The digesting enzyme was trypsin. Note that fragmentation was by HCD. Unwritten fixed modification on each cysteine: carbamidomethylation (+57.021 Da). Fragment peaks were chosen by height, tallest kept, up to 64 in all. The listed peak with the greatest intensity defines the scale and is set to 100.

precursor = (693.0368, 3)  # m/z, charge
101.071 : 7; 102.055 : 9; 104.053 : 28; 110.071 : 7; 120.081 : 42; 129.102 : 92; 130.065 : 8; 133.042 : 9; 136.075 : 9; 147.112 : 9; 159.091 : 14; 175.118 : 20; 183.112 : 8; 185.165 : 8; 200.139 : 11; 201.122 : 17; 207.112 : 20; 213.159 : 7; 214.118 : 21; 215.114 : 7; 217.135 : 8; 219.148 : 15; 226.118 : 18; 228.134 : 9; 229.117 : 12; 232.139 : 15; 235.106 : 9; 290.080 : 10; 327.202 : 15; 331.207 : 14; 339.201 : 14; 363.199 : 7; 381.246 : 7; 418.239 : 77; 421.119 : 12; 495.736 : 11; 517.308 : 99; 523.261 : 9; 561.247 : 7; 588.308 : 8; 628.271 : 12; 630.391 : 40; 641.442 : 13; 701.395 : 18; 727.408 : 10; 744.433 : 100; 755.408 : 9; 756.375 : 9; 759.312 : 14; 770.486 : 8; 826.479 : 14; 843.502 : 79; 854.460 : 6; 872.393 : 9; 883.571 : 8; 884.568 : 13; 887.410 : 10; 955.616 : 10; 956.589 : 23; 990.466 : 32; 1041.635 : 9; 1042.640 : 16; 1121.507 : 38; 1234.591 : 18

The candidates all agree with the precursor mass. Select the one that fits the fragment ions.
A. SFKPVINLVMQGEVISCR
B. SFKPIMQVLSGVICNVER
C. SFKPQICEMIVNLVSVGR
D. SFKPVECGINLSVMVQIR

Selected: C, SFKPQICEMIVNLVSVGR.

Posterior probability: 0.99
Explained peaks: 175.12 [y1]; 232.14 [y2]; 331.21 [y3]; 418.24 [y4]; 517.31 [y5]; 630.39 [y6]; 744.43 [y7]; 843.50 [y8]; 956.59 [y9]; 235.11 [b2]; 363.20 [b3]; 588.31 [b5]; 701.40 [b6]; 990.47 [b8]; 495.74 [b8²⁺]; 1121.51 [b9]; 1234.59 [b10]; 215.11 [y2-NH3]; 727.41 [y7-NH3]; 826.48 [y8-NH3]; 207.11 [a2]; 185.17 [int. IV-CO]; 200.14 [int. NL-CO]; 213.16 [int. IV]; 214.12 [int. VN]; 226.12 [int. PQ]; 228.13 [int. NL]; 290.08 [int. CE]; 327.20 [int. IVN]; 339.20 [int. PQI]; 421.12 [int. CEM]; 628.27 [int. PQICE]; 759.31 [int. PQICEM]; 101.07 [Imm-Q]; 102.06 [Imm-E]; 104.05 [Imm-M]; 120.08 [Imm-F]; 133.04 [Imm-C(cam)]